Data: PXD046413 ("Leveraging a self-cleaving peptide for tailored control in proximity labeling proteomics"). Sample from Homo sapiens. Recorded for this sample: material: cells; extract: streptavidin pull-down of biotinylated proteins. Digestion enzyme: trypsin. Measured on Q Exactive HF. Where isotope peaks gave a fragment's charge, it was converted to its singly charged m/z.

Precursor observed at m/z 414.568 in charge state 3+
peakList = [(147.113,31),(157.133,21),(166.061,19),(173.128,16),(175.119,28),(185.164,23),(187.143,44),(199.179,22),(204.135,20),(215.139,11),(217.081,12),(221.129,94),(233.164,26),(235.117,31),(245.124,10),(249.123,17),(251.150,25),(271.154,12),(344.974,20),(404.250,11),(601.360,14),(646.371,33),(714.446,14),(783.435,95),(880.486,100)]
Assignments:
m/z 147.113: y1
m/z 204.135: y2
m/z 404.250: y4
m/z 646.371: y6
m/z 783.435: y7
m/z 880.486: y8
m/z 249.123: b2
m/z 221.129: a2
m/z 217.081: internal ES
m/z 235.117: internal PH
m/z 251.150: internal HL
Peptide: TFIPHLESLGK (firm)
Modified residues: none | Molecular formula: C58H92N14O16 | Calculated monoisotopic mass: 1240.6816 Da | Explained intensity: 63% | Backbone bonds with an ion: 7 of 10 | Protein match: Dimethyladenosine transferase 2, mitochondrial (TFB2M, Q9H5Q4) | Location: 128-138 | Organism: Homo sapiens | Stretches of unproven order: T1-F2, L6-E7, S8-L9